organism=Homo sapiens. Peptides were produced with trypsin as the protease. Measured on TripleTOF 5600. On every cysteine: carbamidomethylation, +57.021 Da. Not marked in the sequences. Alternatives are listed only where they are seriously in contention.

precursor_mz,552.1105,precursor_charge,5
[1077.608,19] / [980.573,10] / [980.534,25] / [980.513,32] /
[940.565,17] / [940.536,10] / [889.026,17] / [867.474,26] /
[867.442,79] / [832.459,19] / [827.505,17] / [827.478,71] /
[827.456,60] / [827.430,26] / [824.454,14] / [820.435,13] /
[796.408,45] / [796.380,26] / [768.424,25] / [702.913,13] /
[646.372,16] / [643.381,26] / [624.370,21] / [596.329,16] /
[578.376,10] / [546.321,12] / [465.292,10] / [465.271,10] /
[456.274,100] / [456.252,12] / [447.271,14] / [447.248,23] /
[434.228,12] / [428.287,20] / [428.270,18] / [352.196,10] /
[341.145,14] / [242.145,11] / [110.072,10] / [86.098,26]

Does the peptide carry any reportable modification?
Nope.

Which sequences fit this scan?
RWLPAGDALLQMITIHLPSPVTAQK
Probability: 99%

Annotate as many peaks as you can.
[(447.248, "y4"), (546.321, "y5"), (643.381, "y6"), (827.456, "y8"), (940.536, "y9"), (1077.608, "y10"), (646.372, "y12^2"), (702.913, "y13^2"), (768.424, "y14^2"), (832.459, "y15^2"), (867.474, "y24^3"), (456.274, "b3"), (624.370, "b5"), (796.408, "b7"), (867.442, "b8"), (434.228, "b8^2"), (980.534, "b9"), (428.270, "a3"), (341.145, "internal-PAGD"), (352.196, "internal-TIH"), (86.098, "imm L/I"), (110.072, "imm H")]

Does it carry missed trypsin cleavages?
Yes; the enzyme missed 1, after R1.